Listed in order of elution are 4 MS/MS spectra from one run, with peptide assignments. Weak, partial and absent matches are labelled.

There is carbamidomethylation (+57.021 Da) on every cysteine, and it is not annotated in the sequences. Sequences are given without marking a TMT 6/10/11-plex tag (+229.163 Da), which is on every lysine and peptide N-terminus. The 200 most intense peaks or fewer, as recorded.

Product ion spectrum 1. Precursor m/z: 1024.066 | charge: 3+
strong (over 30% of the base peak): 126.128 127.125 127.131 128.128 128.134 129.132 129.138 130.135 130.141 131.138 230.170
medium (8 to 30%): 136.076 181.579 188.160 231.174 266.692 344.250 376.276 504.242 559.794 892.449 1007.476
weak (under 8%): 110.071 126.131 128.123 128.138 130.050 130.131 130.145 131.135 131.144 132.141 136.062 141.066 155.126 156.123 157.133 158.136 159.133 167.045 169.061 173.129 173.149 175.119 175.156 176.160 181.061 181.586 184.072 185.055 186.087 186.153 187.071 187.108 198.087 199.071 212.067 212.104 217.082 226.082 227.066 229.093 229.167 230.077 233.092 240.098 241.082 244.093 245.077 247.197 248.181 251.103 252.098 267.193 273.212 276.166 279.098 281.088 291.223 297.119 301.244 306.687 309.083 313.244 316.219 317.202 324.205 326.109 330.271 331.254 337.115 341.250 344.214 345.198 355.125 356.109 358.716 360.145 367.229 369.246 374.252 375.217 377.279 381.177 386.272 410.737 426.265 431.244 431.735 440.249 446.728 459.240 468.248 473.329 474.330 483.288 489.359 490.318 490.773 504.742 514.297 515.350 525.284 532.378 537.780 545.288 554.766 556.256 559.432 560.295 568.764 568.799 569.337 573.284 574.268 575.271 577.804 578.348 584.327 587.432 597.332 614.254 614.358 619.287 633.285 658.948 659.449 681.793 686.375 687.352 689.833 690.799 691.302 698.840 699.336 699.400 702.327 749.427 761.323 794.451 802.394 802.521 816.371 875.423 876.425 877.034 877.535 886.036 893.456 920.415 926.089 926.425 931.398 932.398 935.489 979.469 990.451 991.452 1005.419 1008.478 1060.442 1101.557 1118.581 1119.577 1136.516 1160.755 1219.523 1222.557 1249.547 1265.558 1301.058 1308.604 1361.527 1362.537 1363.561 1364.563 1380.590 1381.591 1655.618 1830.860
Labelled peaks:
reporter	126.128
reporter	126.131
reporter	127.125
reporter	127.131
reporter	128.123
reporter	128.128
reporter	128.134
reporter	128.138
reporter	129.132
reporter	129.138
reporter	130.131
reporter	130.135
reporter	130.141
reporter	130.145
reporter	131.135
reporter	131.138
reporter	131.144
reporter isotope	132.141
Imm-Y	136.076
int GGN	229.093
whole tag	230.170
whole tag isotope	231.174
y(2)++	266.692
y(2)++ isotope	267.193
y(3)++	324.205
y(4)-H3PO4++	358.716
y(1)	376.276
y(1) isotope	377.279
b(1)	386.272
b(2)-NH3	426.265
y(5)-H3PO4++	440.249
b(6)++	446.728
b(3)-NH3	483.288
y(6)-H3PO4++	490.773
b(7)++	504.242
b(7)++ isotope	504.742
y(2)-NH3	515.350
y(2)	532.378
b(8)++	568.764
y(7)-H3PO4++	574.268
b(4)-NH3	597.332
y(7)-H2O++	614.254
b(4)	614.358
b(9)++	633.285
b(10)-H2O++	681.793
b(10)++	690.799
b(10)++ isotope	691.302
b(6)-NH3	875.423
b(6)-NH3 isotope	876.425
b(6)	892.449
b(6) isotope	893.456
b(7)-NH3	990.451
b(7)-NH3 isotope	991.452
b(7)	1007.476
b(7) isotope	1008.478
b(8)	1136.516
b(9)	1265.558
b(10)-NH3	1363.561
b(10)-NH3 isotope	1364.563
b(10)	1380.590
b(10) isotope	1381.591
Top hit: RGGNYDDEEDYDS[+79.9663]S[+79.9663]TYS[+79.9663]DRK
Probability correct: 30%
Alternatives: RGGNYDDEEDY[+79.9663]DSS[+79.9663]TYS[+79.9663]DRK 25%; RGGNYDDEEDY[+79.9663]DS[+79.9663]STYS[+79.9663]DRK 10%; RGGNYDDEEDYDS[+79.9663]ST[+79.9663]YS[+79.9663]DRK 10%
The doubt is over which residue is modified.
Precursor neutral mass: 3069.176 Da

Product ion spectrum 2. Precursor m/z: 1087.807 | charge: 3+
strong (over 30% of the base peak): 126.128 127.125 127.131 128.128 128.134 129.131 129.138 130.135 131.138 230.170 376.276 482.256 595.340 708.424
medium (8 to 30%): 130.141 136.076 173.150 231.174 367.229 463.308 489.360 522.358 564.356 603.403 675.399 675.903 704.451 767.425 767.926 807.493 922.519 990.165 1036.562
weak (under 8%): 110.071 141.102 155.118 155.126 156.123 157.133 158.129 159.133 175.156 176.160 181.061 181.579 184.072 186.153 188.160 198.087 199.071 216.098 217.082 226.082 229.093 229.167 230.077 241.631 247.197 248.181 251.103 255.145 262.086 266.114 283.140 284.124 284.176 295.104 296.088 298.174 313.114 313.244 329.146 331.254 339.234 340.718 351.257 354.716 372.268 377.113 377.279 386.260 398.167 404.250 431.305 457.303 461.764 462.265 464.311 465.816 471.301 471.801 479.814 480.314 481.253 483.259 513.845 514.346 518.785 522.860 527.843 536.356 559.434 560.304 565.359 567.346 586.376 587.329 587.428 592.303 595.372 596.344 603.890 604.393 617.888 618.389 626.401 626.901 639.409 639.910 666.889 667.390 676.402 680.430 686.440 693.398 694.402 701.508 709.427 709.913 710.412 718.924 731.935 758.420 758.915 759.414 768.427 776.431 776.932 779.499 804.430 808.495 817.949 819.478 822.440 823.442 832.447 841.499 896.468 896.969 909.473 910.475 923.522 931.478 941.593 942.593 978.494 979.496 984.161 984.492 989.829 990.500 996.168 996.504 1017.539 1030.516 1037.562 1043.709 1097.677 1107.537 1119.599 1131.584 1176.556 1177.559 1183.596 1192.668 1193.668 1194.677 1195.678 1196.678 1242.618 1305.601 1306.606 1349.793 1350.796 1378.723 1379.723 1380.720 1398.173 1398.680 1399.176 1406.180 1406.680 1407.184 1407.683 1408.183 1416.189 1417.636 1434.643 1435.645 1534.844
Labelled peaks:
reporter	126.128
reporter	127.125
reporter	127.131
reporter	128.128
reporter	128.134
reporter	129.131
reporter	129.138
reporter	130.135
reporter	130.141
reporter	131.138
Imm-Y	136.076
whole tag	230.170
whole tag isotope	231.174
b(2)++	372.268
y(1)	376.276
y(1) isotope	377.279
y(2)	463.308
y(2) isotope	464.311
b(4)-NH3++	471.301
b(4)-NH3++ isotope	471.801
b(4)++	479.814
b(4)++ isotope	480.314
b(5)-NH3++	527.843
b(5)++	536.356
a(1)	559.434
y(3)	564.356
y(3) isotope	565.359
b(1)	587.428
b(6)++	617.888
b(6)++ isotope	618.389
b(7)-NH3++	666.889
b(7)-NH3++ isotope	667.390
b(7)++	675.399
b(7)++ isotope	675.903
b(7)++ 2nd isotope	676.402
y(4)	693.398
y(4) isotope	694.402
b(8)-H3PO4++	709.913
b(8)-H3PO4++ isotope	710.412
b(9)-H3PO4++	767.425
b(9)-H3PO4++ isotope	767.926
b(9)-H3PO4++ 2nd isotope	768.427
y(5)-H2O	804.430
y(5)	822.440
y(5) isotope	823.442
b(11)-H3PO4++	896.468
b(11)-H3PO4++ isotope	896.969
y(6)	909.473
y(6) isotope	910.475
b(4)-NH3	941.593
b(4)-NH3 isotope	942.593
y(7)-H3PO4	978.494
y(7)-H3PO4 isotope	979.496
y(8)-H3PO4	1107.537
b(7)	1349.793
b(7) isotope	1350.796
Top hit: KRTNIYDS[+79.9663]DEES[+79.9663]ES[+79.9663]SEETSK
Probability correct: 95%
Alternatives: none close
Chemical formula: C117[13C]12H211N29[15N]3O59P3; Theoretical neutral mass: 3260.4021 Da; Protein's organism: Plasmodium falciparum; Precursor neutral mass: 3260.399 Da

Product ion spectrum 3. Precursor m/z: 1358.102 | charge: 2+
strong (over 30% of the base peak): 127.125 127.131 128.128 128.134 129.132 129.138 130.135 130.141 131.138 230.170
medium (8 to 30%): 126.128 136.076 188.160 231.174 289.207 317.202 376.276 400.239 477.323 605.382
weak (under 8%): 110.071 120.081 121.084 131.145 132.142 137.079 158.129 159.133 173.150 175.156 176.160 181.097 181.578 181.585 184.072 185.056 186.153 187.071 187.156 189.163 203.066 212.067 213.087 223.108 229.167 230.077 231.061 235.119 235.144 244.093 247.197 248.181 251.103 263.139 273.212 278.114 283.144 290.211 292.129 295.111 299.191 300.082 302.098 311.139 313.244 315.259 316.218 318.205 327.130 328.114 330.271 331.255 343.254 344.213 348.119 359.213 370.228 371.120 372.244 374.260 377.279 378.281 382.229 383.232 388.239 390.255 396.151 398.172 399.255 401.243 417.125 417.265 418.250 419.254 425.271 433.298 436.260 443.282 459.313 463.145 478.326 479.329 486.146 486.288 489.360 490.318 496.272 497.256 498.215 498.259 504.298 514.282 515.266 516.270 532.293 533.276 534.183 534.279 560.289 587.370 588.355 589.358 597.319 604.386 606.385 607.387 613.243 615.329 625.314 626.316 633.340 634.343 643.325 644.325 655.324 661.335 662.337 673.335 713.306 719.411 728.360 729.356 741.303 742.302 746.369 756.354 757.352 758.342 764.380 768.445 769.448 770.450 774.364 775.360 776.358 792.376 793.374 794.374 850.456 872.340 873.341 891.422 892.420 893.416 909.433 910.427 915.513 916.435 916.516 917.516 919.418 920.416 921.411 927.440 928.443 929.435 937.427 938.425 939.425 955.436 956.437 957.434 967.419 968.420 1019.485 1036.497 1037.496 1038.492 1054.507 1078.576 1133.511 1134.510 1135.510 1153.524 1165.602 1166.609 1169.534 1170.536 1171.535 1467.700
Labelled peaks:
Imm-F	120.081
Imm-F isotope	121.084
reporter	126.128
reporter	127.125
reporter	127.131
reporter	128.128
reporter	128.134
reporter	129.132
reporter	129.138
reporter	130.135
reporter	130.141
reporter	131.138
reporter	131.145
reporter isotope	132.142
Imm-Y	136.076
Imm-Y isotope	137.079
whole tag	230.170
whole tag isotope	231.174
a(1)	289.207
a(1) isotope	290.211
int N[+0.9840]AD	302.098
b(1)	317.202
b(1) isotope	318.205
y(1)	376.276
y(1) isotope	377.279
y(1) 2nd isotope	378.281
a(2)	390.255
b(2)-H2O	400.239
b(2)-H2O isotope	401.243
int N[+0.9840]ADD	417.125
b(2)	418.250
b(2) isotope	419.254
y(2)-H2O	459.313
y(2)	477.323
y(2) isotope	478.326
y(2) 2nd isotope	479.329
a(3)	504.298
b(3)-H2O	514.282
b(3)-NH3	515.266
b(3)-NH3 isotope	516.270
b(3)	532.293
y(3)-H2O	587.370
y(3)-NH3	588.355
y(3)-NH3 isotope	589.358
y(3)	605.382
y(3) isotope	606.385
y(3) 2nd isotope	607.387
a(4)	633.340
a(4) isotope	634.343
b(4)-H2O	643.325
b(4)-H2O isotope	644.325
b(4)	661.335
b(4) isotope	662.337
a(5)	764.380
y(4)	768.445
y(4) isotope	769.448
y(4) 2nd isotope	770.450
b(5)-H2O	774.364
b(5)	792.376
b(5) isotope	793.374
b(5) 2nd isotope	794.374
y(5)	915.513
y(5) isotope	916.516
y(5) 2nd isotope	917.516
a(6)	927.440
a(6) isotope	928.443
b(6)-H2O	937.427
b(6)-H2O isotope	938.425
b(6)-H2O 2nd isotope	939.425
b(6)	955.436
b(6) isotope	956.437
b(6) 2nd isotope	957.434
b(7)-H2O	1036.497
b(7)-H2O isotope	1037.496
b(7)-H2O 2nd isotope	1038.492
b(7)	1054.507
y(6)	1078.576
b(8)	1169.534
b(8) isotope	1170.536
b(8) 2nd isotope	1171.535
Top hit: STNEMYVN[+0.9840]ADDS[+79.9663]YFYQTK
Probability correct: 85%
Alternatives: none close
Chemical formula: C111[13C]8H174N23[15N]2O43PS; Theoretical neutral mass: 2714.1865 Da; Protein's organism: Plasmodium falciparum; Precursor neutral mass: 2714.189 Da

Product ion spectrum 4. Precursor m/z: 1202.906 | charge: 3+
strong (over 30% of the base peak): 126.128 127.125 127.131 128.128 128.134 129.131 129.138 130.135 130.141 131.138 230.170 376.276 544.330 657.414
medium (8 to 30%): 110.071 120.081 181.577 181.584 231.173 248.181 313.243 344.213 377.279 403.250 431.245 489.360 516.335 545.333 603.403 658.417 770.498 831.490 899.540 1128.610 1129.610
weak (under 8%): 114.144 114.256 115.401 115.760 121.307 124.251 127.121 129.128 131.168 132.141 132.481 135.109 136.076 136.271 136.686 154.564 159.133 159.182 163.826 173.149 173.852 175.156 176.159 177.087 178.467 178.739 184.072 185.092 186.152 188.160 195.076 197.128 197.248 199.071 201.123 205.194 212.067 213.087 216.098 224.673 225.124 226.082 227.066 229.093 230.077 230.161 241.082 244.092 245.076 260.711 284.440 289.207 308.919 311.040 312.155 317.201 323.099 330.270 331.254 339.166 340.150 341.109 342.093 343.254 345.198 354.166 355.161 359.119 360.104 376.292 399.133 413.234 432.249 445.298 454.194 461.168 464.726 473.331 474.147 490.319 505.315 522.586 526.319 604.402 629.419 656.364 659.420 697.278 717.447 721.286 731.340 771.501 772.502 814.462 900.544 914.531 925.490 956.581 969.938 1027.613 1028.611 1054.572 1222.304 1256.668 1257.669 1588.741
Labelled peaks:
Imm-F	120.081
reporter	126.128
reporter	127.121
reporter	127.125
reporter	127.131
reporter	128.128
reporter	128.134
reporter	129.128
reporter	129.131
reporter	129.138
reporter	130.135
reporter	130.141
reporter	131.138
reporter isotope	132.141
int SI	201.123
int EN-CO	216.098
int EN-H2O	226.082
int DE-H2O	227.066
int NN	229.093
int ND	230.077
whole tag	230.170
whole tag isotope	231.173
int EN	244.092
int DE	245.076
int END-H2O	341.109
int N[+0.9840]DE-H2O	342.093
b(1)	344.213
int END	359.119
int N[+0.9840]DE	360.104
y(1)	376.276
y(1) isotope	377.279
a(2)	403.250
b(2)-H2O	413.234
b(2)	431.245
b(2) isotope	432.249
y(2)	489.360
a(3)	516.335
b(3)-H2O	526.319
b(3)	544.330
b(3) isotope	545.333
y(3)	603.403
y(3) isotope	604.402
a(4)	629.419
b(4)	657.414
b(4) isotope	658.417
b(4) 2nd isotope	659.420
y(4)	717.447
b(5)	770.498
b(5) isotope	771.501
b(5) 2nd isotope	772.502
y(5)-NH3	814.462
y(5)	831.490
b(6)	899.540
b(6) isotope	900.544
y(6)-CH4SO	914.531
y(7)-CH4SO	1027.613
y(7)-CH4SO isotope	1028.611
b(8)	1128.610
b(8) isotope	1129.610
b(9)	1256.668
b(9) isotope	1257.669
Top hit: NSIIIENDQLN[+0.9840]DEDIFS[+79.9663]EDLM[+15.9949]NNNIK with an M+1 precursor
Probability correct: 55%
Alternatives: NSIIIENDQLNDEDIFS[+79.9663]EDLM[+15.9949]NNNIK with an M+2 precursor 30%
Deamidation and a 13C precursor both add about 1 Da.
Protein's organism: Plasmodium falciparum; Precursor neutral mass: 3605.696 Da (M+1 peak)

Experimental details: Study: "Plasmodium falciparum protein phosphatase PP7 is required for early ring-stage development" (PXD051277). Species sampled: Plasmodium falciparum 3D7. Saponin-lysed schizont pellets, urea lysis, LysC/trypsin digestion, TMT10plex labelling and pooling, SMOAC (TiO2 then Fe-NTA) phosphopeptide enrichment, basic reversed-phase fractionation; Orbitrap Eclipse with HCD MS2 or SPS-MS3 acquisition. The sample: strain: 3D7 DiCre PP7-HA:loxP; material: schizonts (saponin-lysed parasite pellet); medium: RPMI 1640 with Albumax II in human erythrocytes; extract: SMOAC phosphopeptide enrichment, basic reversed-phase fractionation; tmt channels: vehicle (DMSO) vs rapamycin-induced PP7 disruption, 5 each; fraction: fraction 4. The enzyme used for digestion was trypsin. Peptides were fragmented with HCD and the spectra were recorded on Orbitrap Eclipse.